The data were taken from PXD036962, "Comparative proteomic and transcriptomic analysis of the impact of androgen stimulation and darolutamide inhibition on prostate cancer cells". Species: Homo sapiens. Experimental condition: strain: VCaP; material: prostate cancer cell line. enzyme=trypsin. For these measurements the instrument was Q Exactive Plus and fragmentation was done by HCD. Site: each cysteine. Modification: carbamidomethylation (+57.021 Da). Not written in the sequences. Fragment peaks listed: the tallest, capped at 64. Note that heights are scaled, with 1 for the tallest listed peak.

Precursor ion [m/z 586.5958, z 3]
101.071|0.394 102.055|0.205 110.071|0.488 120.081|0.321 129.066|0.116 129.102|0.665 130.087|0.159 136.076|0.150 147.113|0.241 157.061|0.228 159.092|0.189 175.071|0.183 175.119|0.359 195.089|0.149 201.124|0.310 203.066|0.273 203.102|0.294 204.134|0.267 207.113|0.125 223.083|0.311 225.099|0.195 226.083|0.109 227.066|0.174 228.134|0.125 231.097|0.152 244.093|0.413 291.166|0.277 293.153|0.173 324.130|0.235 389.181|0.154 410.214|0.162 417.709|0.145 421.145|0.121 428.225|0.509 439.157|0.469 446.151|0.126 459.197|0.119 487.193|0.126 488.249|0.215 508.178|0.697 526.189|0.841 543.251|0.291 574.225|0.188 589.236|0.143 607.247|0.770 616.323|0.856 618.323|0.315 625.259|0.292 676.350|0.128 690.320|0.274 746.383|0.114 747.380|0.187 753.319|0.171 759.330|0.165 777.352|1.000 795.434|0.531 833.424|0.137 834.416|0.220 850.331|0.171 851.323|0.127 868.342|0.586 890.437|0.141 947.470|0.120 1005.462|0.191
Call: (fo)-GHTDSVQDISFDHSGK
Chance of being right: 90%
Mods: formylation on the N-terminus | Chemical formula: C73H108N22O29 | Mass error: +0.2 ppm | Intensity explained: 67% | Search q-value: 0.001 | Source protein: Platelet-activating factor acetylhydrolase IB subunit beta (PAFAH1B1, P43034) | Location: 148-163 | Neutral mass: 1756.766 Da | Residues the ladder does not order: G1-H2
Annotated peaks: [(777.352, "y7"), (526.189, "b5"), (607.247, "b6-H2O"), (508.178, "b5-H2O"), (129.102, "y1-H2O"), (868.342, "b8"), (428.225, "y4"), (110.071, "immonium H"), (439.157, "b4"), (244.093, "internal-QD"), (101.071, "immonium Q"), (120.081, "immonium F"), (223.083, "b2"), (201.124, "internal-IS"), (625.259, "b6"), (543.251, "y5"), (291.166, "y3"), (690.320, "y6"), (203.066, "internal-DS"), (204.134, "y2"), (147.113, "y1"), (324.130, "b3"), (225.099, "internal-HS"), (1005.462, "y9"), (175.071, "internal-DS-CO"), (850.331, "b8-H2O"), (753.319, "b7"), (410.214, "y4-H2O"), (130.087, "y1-NH3"), (389.181, "y7 2+"), (195.089, "a2"), (890.437, "y8"), (851.323, "b8-NH3"), (487.193, "internal-SFDH"), (228.134, "internal-VQ"), (421.145, "b4-H2O")]